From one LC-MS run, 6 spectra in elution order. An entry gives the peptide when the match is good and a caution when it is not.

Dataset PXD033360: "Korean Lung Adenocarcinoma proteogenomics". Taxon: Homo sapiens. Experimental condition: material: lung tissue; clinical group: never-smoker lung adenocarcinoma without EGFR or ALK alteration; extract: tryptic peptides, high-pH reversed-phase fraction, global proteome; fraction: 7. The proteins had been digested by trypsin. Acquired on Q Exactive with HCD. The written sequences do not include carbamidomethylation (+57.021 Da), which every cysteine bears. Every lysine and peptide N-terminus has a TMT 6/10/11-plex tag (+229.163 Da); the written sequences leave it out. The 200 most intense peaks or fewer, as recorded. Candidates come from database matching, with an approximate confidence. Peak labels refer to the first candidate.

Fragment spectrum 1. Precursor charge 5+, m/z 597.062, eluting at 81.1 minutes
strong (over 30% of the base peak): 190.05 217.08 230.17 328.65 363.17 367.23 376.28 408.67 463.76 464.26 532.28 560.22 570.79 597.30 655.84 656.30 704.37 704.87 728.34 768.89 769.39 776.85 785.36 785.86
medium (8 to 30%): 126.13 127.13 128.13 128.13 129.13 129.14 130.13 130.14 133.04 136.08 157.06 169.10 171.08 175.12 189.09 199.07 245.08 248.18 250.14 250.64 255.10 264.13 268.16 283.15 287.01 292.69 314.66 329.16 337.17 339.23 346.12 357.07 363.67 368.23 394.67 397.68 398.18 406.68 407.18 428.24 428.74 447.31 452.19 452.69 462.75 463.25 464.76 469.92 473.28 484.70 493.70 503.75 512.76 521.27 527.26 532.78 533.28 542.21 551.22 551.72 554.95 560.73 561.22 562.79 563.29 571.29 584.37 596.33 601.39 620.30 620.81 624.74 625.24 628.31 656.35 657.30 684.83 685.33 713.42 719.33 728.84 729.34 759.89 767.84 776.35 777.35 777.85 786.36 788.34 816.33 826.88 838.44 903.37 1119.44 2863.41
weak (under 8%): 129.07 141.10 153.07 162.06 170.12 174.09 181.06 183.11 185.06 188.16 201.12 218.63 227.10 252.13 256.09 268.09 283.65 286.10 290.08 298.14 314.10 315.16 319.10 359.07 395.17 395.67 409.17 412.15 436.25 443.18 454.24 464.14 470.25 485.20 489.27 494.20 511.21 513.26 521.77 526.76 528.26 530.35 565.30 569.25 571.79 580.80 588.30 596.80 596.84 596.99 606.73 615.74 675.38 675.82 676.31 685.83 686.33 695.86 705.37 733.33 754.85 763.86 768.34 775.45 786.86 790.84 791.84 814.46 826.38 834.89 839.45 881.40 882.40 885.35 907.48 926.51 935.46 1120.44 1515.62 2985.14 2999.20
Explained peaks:
  376.28 y1 +K
  428.24 y4^2+ +YCR
  926.51 y5 +A
  463.76 y5^2+
  521.27 y6^2+ +D
  367.23 b1 +H
  527.26 b2 +C
  264.13 b2^2+
  656.30 b3 +E
  328.65 b3^2+
  816.33 b4 +C
  408.67 b4^2+
  903.37 b5 +S
  452.19 b5^2+
  1119.44 b7 +TD
  560.22 b7^2+
  624.74 b8^2+ +E
  675.38 y3-17
  838.44 y4-17
  512.76 y6-17^2+
  885.35 b5-18
  443.18 b5-18^2+
  493.70 b6-18^2+
  551.22 b7-18^2+
  615.74 b8-18^2+
  339.23 a1
  628.31 a3
  788.34 a4
  346.12 internal TDE
  464.14 internal CSTD
  133.04 imm. C(cam)
  136.08 imm. Y
  230.17 intact tag
  126.13 reporter
  127.13 reporter
  128.13 reporter
  128.13 reporter
  129.13 reporter
  129.14 reporter
  130.13 reporter
  130.14 reporter
  329.16 b3^2+ isotope
  368.23 b1 isotope
  409.17 b4^2+ isotope
  428.74 y4^2+ isotope
  452.69 b5^2+ isotope
  464.26 y5^2+ isotope
  464.76 y5^2+ 2nd isotope
  494.20 b6-18^2+ isotope
  513.26 y6-17^2+ isotope
  521.77 y6^2+ isotope
  528.26 b2 isotope
  551.72 b7-18^2+ isotope
  560.73 b7^2+ isotope
  561.22 b7^2+ 2nd isotope
  625.24 b8^2+ isotope
  657.30 b3 isotope
  839.45 y4-17 isotope
  1120.44 b7 isotope
Candidates:
#1 HCECSTDEVNSEDM(ox)DAYCRK with an M+1 precursor (0.85)

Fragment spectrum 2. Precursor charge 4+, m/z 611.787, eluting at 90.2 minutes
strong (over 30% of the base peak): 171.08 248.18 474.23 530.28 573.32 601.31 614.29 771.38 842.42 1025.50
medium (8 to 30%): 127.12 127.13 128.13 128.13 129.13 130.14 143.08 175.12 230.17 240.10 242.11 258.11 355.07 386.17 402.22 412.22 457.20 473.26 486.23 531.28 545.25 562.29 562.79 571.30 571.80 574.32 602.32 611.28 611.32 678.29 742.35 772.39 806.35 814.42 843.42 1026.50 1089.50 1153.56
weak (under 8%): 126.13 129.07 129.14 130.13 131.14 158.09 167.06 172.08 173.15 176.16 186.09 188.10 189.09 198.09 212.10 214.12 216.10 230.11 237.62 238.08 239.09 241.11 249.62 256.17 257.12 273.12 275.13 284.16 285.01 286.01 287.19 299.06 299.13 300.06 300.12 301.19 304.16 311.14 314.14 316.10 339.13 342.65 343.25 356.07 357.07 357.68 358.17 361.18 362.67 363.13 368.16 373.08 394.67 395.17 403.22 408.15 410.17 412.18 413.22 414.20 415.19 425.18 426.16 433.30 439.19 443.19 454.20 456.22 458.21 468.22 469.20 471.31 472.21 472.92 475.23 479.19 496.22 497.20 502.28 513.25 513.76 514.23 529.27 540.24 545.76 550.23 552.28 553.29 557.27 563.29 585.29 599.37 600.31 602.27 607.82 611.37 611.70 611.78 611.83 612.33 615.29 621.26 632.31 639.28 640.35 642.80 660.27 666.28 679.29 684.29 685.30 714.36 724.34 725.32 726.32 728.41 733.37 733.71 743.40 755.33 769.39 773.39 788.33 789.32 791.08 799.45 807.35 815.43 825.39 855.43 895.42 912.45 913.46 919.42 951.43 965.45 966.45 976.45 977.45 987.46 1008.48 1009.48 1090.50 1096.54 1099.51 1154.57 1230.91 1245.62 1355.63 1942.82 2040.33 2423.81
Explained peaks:
  175.12 y1 +R
  304.16 y2 +E
  361.18 y3 +G
  474.23 y4 +P(ox)
  237.62 y4^2+
  621.26 y5 +M(ox)
  311.14 y5^2+
  678.29 y6 +G
  806.35 y7 +Q
  919.42 y8 +L
  976.45 y9 +G
  1089.50 y10 +P(ox)
  545.25 y10^2+
  540.24 y23^4+
  287.19 b1 +G
  402.22 b2 +D
  473.26 b3 +A
  530.28 b4 +G
  601.31 b5 +A
  714.36 b6 +P(ox)
  771.38 b7 +G
  842.42 b8 +A
  1355.63 b14
  158.09 y1-17
  456.22 y4-18
  457.20 y4-17
  557.27 y5-64
  614.29 y6-64
  660.27 y6-18
  742.35 y7-64
  788.33 y7-18
  789.32 y7-17
  394.67 y7-18^2+
  855.43 y8-64
  912.45 y9-64
  1025.50 y10-64
  513.25 y10-64^2+
  1096.54 y11-64
  1153.56 y12-64
  502.28 a4
  573.32 a5
  814.42 a8
  129.07 internal AG
  143.08 internal P(ox)G-28
  171.08 internal P(ox)G
  186.09 internal QG
  188.10 internal SQ-28
  198.09 internal SQ-18
  216.10 internal SQ
  240.10 internal P(ox)GS-18
  242.11 internal GAP(ox)
  257.12 internal QGA
  258.11 internal P(ox)GS
  273.12 internal GSQ
  284.16 internal P(ox)GL
  299.13 internal GAP(ox)G
  300.12 internal P(ox)GE
  386.17 internal P(ox)GSQ
  412.18 internal P(ox)GAP(ox)G
  412.22 internal P(ox)GLQ
  443.19 internal P(ox)GSQG
  514.23 internal P(ox)GSQGA
  230.17 intact tag
  126.13 reporter
  127.12 reporter
  127.13 reporter
  128.13 reporter
  128.13 reporter
  129.13 reporter
  129.14 reporter
  130.13 reporter
  130.14 reporter
  131.14 reporter
  172.08 internal P(ox)G isotope
  395.17 y7-18^2+ isotope
  403.22 b2 isotope
  413.22 internal P(ox)GLQ isotope
  458.21 y4-17 isotope
  475.23 y4 isotope
  513.76 y10-64^2+ isotope
  531.28 b4 isotope
  545.76 y10^2+ isotope
  574.32 a5 isotope
  602.32 b5 isotope
  615.29 y6-64 isotope
  679.29 y6 isotope
  772.39 b7 isotope
  773.39 b7 2nd isotope
  807.35 y7 isotope
  815.43 a8 isotope
  843.42 b8 isotope
  913.46 y9-64 isotope
  977.45 y9 isotope
  1026.50 y10-64 isotope
  1090.50 y10 isotope
  1154.57 y12-64 isotope
Candidates:
#1 GDAGAP(ox)GAP(ox)GSQGAP(ox)GLQGM(ox)P(ox)GER (0.75)

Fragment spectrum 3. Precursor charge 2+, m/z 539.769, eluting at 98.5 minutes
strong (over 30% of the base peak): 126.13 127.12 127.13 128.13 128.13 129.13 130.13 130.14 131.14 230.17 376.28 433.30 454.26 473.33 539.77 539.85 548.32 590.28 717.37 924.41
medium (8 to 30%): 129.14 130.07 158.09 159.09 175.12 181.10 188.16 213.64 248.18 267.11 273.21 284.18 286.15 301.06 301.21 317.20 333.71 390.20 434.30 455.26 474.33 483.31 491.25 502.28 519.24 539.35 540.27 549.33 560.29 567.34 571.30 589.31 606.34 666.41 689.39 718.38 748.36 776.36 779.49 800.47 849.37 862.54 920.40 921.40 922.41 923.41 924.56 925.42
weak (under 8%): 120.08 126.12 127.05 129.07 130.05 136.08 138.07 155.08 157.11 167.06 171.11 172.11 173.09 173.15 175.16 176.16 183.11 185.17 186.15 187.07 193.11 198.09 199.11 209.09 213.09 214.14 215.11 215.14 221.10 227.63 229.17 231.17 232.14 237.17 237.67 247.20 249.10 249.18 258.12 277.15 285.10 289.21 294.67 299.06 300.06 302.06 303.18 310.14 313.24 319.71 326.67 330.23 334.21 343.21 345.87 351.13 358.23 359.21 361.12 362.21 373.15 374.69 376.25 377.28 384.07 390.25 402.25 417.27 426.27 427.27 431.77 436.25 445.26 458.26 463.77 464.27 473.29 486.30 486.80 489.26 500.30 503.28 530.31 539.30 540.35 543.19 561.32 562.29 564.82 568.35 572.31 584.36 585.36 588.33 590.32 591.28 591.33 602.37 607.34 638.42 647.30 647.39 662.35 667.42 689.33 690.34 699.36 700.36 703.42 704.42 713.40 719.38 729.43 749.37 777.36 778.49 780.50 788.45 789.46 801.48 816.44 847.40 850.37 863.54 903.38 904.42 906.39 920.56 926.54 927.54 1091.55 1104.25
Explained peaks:
  175.12 y1 +R
  232.14 y2 +G
  303.18 y3 +A
  489.26 y4 +W
  560.29 y5 +A
  689.33 y6 +E
  390.20 b1 +C
  519.24 b2 +E
  590.28 b3 +A
  776.36 b4 +W
  847.40 b5 +A
  904.42 b6 +G
  157.11 y1-18
  158.09 y1-17
  215.11 y2-17
  286.15 y3-17
  362.21 a1
  491.25 a2
  562.29 a3
  748.36 a4
  539.77 precursor^2+
  159.09 imm. W
  230.17 intact tag
  126.12 reporter
  126.13 reporter
  127.12 reporter
  127.13 reporter
  128.13 reporter
  128.13 reporter
  129.13 reporter
  129.14 reporter
  130.13 reporter
  130.14 reporter
  131.14 reporter
  231.17 intact tag isotope
  540.27 precursor^2+ isotope
  591.28 b3 isotope
  690.34 y6 isotope
  749.37 a4 isotope
  777.36 b4 isotope
Candidates:
#1 CEAWAGR (0.99)

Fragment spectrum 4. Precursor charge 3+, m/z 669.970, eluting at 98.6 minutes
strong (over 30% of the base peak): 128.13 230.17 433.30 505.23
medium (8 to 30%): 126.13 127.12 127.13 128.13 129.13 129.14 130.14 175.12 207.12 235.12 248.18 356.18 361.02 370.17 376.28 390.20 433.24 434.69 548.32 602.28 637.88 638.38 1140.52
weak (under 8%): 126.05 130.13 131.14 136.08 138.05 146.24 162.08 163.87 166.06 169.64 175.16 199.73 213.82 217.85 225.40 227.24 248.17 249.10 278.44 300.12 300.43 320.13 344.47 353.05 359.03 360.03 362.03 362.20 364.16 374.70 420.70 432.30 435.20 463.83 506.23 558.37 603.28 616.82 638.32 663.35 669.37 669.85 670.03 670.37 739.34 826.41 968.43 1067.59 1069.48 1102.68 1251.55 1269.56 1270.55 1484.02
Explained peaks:
  376.28 y1 +K
  433.30 y2 +G
  548.32 y3 +D
  663.35 y4 +D
  826.41 y5 +Y
  1069.48 y7 +T(-h2o)C
  1140.52 y8 +A
  1269.56 y9 +E
  390.20 b1 +C
  505.23 b2 +D
  602.28 b3 +P
  739.34 b4 +H
  370.17 b4^2+
  434.69 b5^2+ +E
  968.43 y6-18
  1251.55 y9-18
  362.20 a1
  207.12 internal PH-28
  235.12 internal PH
  364.16 internal PHE
  435.20 internal PHEA
  136.08 imm. Y
  230.17 intact tag
  126.13 reporter
  127.12 reporter
  127.13 reporter
  128.13 reporter
  128.13 reporter
  129.13 reporter
  129.14 reporter
  130.13 reporter
  130.14 reporter
  131.14 reporter
  506.23 b2 isotope
  1270.55 y9 isotope
Candidates:
#1 CDPHEAT(-h2o)CYDDGK (0.85)

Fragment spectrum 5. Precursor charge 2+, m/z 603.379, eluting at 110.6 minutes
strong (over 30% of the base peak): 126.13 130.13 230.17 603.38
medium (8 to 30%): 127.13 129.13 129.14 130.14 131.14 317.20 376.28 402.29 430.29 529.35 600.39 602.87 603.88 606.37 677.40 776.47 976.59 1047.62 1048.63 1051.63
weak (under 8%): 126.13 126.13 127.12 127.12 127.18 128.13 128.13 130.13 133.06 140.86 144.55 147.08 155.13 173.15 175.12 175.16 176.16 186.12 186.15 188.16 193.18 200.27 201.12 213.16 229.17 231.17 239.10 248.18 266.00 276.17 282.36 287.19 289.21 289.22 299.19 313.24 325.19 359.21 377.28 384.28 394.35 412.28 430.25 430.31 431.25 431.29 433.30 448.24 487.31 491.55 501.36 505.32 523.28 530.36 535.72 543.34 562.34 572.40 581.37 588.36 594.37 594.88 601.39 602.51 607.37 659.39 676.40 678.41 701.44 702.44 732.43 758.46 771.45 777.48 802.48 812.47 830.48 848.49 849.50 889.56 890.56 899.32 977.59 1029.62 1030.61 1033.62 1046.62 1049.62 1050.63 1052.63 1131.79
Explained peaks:
  376.28 y1 +K
  505.32 y2 +E
  606.37 y3 +T
  677.40 y4 +A
  776.47 y5 +V
  889.56 y6 +L
  317.20 b1 +S
  430.29 b2 +L
  529.35 b3 +V
  600.39 b4 +A
  701.44 b5 +T
  830.48 b6 +E
  487.31 y2-18
  659.39 y4-18
  758.46 y5-18
  412.28 b2-18
  812.47 b6-18
  289.21 a1
  402.29 a2
  501.36 a3
  572.40 a4
  802.48 a6
  594.37 precursor-18^2+
  603.38 precursor^2+
  213.16 internal LV
  230.17 intact tag
  126.13 reporter
  126.13 reporter
  126.13 reporter
  127.12 reporter
  127.12 reporter
  127.13 reporter
  128.13 reporter
  128.13 reporter
  129.13 reporter
  129.14 reporter
  130.13 reporter
  130.13 reporter
  130.14 reporter
  131.14 reporter
  231.17 intact tag isotope
  377.28 y1 isotope
  431.29 b2 isotope
  530.36 b3 isotope
  594.88 precursor-18^2+ isotope
  601.39 b4 isotope
  603.88 precursor^2+ isotope
  607.37 y3 isotope
  678.41 y4 isotope
  702.44 b5 isotope
  777.48 y5 isotope
  890.56 y6 isotope
Candidates:
#1 SLVATEK (0.99)

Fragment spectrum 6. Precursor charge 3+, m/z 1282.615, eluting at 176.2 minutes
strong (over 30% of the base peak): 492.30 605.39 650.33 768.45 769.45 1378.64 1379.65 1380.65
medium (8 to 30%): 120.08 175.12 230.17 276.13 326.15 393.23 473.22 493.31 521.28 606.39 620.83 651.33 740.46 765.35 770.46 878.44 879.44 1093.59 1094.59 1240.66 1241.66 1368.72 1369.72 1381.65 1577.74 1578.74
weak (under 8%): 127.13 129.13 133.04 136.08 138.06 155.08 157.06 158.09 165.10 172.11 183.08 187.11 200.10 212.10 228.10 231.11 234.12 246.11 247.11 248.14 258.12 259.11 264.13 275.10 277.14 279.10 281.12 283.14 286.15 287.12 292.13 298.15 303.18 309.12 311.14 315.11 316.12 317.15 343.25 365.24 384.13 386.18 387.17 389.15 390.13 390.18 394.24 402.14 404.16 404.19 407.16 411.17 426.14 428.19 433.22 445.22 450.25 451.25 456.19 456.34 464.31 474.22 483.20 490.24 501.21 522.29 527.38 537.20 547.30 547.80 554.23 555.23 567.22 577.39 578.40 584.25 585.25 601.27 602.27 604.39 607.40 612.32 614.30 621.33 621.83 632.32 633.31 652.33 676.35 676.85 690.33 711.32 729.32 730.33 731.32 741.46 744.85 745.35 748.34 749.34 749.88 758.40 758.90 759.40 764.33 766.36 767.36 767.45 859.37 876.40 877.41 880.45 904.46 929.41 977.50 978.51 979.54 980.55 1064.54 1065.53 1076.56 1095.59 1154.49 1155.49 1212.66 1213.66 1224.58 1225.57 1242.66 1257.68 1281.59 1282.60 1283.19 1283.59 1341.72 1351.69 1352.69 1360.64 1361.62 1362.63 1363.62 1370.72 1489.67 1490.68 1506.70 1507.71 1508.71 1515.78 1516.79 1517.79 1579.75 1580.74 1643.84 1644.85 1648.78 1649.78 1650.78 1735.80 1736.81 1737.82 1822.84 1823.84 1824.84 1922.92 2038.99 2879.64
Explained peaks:
  175.12 y1 +R
  303.18 y2 +Q
  450.25 y3 +F
  521.28 y4 +A
  650.33 y5 +E
  765.35 y6 +D
  878.44 y7 +L
  977.50 y8 +V
  1064.54 y9 +S
  1224.58 y10 +C
  1378.64 y12 +PG
  1506.70 y13 +Q
  1577.74 y14 +A
  1648.78 y15 +A
  1735.80 y16 +S
  1822.84 y17 +S
  393.23 b1 +Y
  492.30 b2 +V
  605.39 b3 +L
  768.45 b4 +Y
  979.54 b6 +PN
  1093.59 b7 +N
  1240.66 b8 +F
  1368.72 b9 +Q
  1515.78 b10 +F
  1922.92 b13 +Q(deam)YD
  158.09 y1-17
  286.15 y2-17
  433.22 y3-17
  632.32 y5-18
  1360.64 y12-18
  1361.62 y12-17
  1489.67 y13-17
  744.85 y13-18^2+
  1076.56 b7-17
  1351.69 b9-17
  365.24 a1
  464.31 a2
  577.39 a3
  740.46 a4
  1212.66 a8
  155.08 internal PG
  172.11 internal AQ-28
  187.11 internal VS
  200.10 internal AQ
  212.10 internal PN
  228.10 internal SSA-18
  246.11 internal SSA
  248.14 internal FQ-28
  276.13 internal FQ
  279.10 internal YD
  283.14 internal QPG
  315.11 internal PGC
  316.12 internal DEA
  317.15 internal SSAA
  326.15 internal PNN
  390.18 internal NFQ
  402.14 internal PGCS
  404.16 internal GCSV
  473.22 internal PNNF
  501.21 internal PGCSV
  601.27 internal PNNFQ
  614.30 internal PGCSVL
  120.08 imm. F
  133.04 imm. C(cam)
  136.08 imm. Y
  230.17 intact tag
  127.13 reporter
  129.13 reporter
  277.14 internal FQ isotope
  394.24 b1 isotope
  451.25 y3 isotope
  474.22 internal PNNF isotope
  493.31 b2 isotope
  522.29 y4 isotope
  578.40 a3 isotope
  602.27 internal PNNFQ isotope
  606.39 b3 isotope
  607.40 b3 2nd isotope
  651.33 y5 isotope
  652.33 y5 2nd isotope
  741.46 a4 isotope
  745.35 y13-18^2+ isotope
  766.36 y6 isotope
  767.36 y6 2nd isotope
  769.45 b4 isotope
  770.46 b4 2nd isotope
  879.44 y7 isotope
  880.45 y7 2nd isotope
  978.51 y8 isotope
  980.55 b6 isotope
  1094.59 b7 isotope
  1095.59 b7 2nd isotope
  1213.66 a8 isotope
  1225.57 y10 isotope
  1241.66 b8 isotope
  1242.66 b8 2nd isotope
  1352.69 b9-17 isotope
  1362.63 y12-17 isotope
  1363.62 y12-17 2nd isotope
  1369.72 b9 isotope
  1370.72 b9 2nd isotope
  1379.65 y12 isotope
  1380.65 y12 2nd isotope
  1381.65 y12 3rd isotope
  1490.68 y13-17 isotope
  1516.79 b10 isotope
  1517.79 b10 2nd isotope
  1578.74 y14 isotope
  1579.75 y14 2nd isotope
  1580.74 y14 3rd isotope
  1649.78 y15 isotope
  1650.78 y15 2nd isotope
  1736.81 y16 isotope
  1737.82 y16 2nd isotope
  1823.84 y17 isotope
  1824.84 y17 2nd isotope
Candidates:
#1 YVLYPNNFQFQ(deam)YDVSSAAQPGCSVLDEAFQR with an M+2 precursor (0.85)